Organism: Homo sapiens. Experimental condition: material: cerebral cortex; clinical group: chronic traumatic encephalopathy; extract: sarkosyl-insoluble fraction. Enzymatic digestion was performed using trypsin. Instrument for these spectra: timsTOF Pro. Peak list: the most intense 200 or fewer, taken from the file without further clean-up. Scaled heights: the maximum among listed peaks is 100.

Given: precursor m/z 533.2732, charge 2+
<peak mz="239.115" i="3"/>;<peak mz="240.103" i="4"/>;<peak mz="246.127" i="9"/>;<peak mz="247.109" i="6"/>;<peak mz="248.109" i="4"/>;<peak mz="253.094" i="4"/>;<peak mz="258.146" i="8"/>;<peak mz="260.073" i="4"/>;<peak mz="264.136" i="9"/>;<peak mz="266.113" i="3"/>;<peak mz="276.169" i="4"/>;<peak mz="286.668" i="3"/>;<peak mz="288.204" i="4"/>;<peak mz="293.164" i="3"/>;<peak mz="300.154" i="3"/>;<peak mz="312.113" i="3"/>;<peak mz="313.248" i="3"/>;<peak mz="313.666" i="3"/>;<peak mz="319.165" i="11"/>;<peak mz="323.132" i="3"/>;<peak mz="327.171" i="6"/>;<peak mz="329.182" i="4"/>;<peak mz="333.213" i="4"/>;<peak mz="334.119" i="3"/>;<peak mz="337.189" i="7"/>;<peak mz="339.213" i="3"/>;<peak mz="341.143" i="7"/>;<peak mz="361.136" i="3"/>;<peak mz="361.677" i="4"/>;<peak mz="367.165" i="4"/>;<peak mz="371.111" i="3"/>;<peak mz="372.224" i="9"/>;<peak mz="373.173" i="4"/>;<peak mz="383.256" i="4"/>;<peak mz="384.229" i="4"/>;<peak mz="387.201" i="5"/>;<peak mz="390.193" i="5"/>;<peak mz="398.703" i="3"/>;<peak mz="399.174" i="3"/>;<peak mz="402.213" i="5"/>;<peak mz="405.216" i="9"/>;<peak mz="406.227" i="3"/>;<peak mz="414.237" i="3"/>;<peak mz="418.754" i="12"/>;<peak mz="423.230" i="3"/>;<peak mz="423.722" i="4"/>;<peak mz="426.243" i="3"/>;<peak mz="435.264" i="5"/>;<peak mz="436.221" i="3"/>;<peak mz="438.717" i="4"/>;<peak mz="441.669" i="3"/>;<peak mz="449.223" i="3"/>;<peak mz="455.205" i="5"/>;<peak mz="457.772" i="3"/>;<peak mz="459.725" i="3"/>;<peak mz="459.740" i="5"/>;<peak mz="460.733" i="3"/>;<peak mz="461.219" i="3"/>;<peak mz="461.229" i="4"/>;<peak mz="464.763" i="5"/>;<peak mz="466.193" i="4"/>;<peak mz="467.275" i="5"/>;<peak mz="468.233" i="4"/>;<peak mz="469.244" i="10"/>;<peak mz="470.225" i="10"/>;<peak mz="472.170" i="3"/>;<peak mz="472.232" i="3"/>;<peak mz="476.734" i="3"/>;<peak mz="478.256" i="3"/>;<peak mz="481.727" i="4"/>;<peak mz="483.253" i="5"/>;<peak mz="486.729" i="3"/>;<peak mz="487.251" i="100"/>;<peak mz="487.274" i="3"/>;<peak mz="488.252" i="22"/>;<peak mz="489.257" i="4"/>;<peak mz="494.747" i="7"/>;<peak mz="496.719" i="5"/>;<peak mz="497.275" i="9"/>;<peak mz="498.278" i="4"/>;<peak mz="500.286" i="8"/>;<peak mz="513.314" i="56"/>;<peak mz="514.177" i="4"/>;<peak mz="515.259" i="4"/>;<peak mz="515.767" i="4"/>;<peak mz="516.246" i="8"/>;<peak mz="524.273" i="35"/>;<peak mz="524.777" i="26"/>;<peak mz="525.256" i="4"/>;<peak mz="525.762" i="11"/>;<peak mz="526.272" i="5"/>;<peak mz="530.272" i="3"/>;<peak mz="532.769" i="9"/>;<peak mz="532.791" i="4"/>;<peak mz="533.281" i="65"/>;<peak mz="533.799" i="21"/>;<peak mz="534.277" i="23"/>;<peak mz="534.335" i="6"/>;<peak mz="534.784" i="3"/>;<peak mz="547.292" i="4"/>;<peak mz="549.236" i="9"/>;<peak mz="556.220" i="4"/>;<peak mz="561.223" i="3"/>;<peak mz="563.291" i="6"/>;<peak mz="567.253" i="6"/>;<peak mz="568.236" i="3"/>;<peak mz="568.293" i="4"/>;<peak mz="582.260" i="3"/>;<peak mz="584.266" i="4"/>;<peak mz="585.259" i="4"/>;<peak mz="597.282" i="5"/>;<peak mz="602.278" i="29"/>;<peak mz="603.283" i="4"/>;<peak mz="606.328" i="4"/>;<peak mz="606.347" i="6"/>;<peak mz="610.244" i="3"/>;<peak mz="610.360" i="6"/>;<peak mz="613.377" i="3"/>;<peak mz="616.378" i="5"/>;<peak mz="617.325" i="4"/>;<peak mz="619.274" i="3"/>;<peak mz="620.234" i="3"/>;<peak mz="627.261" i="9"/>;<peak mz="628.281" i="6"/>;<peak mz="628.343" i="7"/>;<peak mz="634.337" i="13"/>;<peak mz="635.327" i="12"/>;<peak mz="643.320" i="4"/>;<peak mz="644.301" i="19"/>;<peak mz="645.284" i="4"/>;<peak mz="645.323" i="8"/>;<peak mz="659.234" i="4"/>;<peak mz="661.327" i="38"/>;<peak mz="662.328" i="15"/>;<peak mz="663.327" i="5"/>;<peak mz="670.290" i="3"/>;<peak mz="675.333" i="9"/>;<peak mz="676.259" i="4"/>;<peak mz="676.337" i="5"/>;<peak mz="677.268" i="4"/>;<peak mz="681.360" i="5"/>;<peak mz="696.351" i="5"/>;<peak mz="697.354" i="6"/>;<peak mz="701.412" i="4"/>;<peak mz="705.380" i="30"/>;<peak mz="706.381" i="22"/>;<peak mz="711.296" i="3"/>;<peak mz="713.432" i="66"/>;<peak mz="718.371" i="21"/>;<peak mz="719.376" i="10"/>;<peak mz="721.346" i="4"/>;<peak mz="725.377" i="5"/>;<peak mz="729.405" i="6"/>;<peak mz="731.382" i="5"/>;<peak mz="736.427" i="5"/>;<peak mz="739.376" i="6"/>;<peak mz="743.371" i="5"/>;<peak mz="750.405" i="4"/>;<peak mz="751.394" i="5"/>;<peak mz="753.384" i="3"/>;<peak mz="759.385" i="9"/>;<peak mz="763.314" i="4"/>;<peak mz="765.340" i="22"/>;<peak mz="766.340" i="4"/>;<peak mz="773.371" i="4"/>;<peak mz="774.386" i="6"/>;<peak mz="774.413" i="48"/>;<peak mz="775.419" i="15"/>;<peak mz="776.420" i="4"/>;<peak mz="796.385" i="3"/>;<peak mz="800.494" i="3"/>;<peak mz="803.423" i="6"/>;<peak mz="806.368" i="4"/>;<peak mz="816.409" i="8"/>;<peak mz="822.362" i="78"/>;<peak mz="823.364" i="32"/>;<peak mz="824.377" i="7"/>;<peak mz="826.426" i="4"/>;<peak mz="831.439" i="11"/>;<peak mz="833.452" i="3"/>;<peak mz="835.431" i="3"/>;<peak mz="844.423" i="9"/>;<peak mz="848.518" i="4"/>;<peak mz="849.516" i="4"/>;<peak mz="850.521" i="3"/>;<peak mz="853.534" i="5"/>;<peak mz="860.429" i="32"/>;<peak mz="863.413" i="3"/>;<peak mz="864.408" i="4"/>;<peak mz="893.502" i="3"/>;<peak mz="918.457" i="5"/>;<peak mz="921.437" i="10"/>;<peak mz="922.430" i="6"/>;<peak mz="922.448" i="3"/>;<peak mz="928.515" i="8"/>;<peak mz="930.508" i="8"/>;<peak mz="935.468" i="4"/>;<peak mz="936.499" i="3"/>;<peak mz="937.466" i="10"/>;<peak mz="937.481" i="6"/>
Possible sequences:
* QYLQQETR, probability 80%
* other, probability 20%
Observed mass: 1064.532 Da
Ions assigned: 264.136 a2, 276.169 y2, 387.201 b3-H2O, 405.216 b3, 460.733 y7-NH3^2, 469.244 y7^2, 515.259 y4-H2O, 516.246 b4-NH3, 524.273 precursor-H2O^2, 524.777 precursor-H2O^2+i, 643.320 b5-H2O, 774.413 y6, 775.419 y6+i, 776.420 y6+2i, 937.481 y7